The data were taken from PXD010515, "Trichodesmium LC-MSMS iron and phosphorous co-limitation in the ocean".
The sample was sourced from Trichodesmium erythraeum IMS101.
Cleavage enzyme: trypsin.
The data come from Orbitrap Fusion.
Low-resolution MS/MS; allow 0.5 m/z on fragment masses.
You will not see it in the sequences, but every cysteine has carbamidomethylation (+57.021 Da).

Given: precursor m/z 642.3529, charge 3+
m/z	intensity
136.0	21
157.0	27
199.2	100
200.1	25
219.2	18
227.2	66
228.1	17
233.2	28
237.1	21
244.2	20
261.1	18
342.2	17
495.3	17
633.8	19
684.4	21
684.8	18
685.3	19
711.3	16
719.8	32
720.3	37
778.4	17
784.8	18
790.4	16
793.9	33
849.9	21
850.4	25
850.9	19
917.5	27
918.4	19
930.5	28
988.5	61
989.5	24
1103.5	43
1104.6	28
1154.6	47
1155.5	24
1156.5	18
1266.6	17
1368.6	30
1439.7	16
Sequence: LLLFATYDASSRPLTEK, probability 90%
PTMs: none | Molecular formula: C88H141N21O27 | Theoretical neutral mass: 1924.0306 Da | Mass error: +3.3 ppm | Share of listed intensity explained: 53% | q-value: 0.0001 | Organism: Trichodesmium erythraeum | Precursor neutral mass: 1924.037 Da | Residues the ladder does not order: L3-F4, S10-K17
Annotation: 136.0 (immonium Y), 199.2 (a2), 227.2 (b2), 244.2 (b4^2+), 495.3 (y9^2+), 633.8 (y11^2+), 684.4 (y12^2+), 711.3 (y13-NH3^2+ or y13-H2O^2+), 720.3 (y13^2+), 784.8 (y14-NH3^2+ or y14-H2O^2+), 850.4 (y15^2+), 917.5 (y8), 918.4 (y8 M+1), 988.5 (y9), 989.5 (y9 M+1), 1103.5 (y10), 1104.6 (y10 M+1), 1266.6 (y11)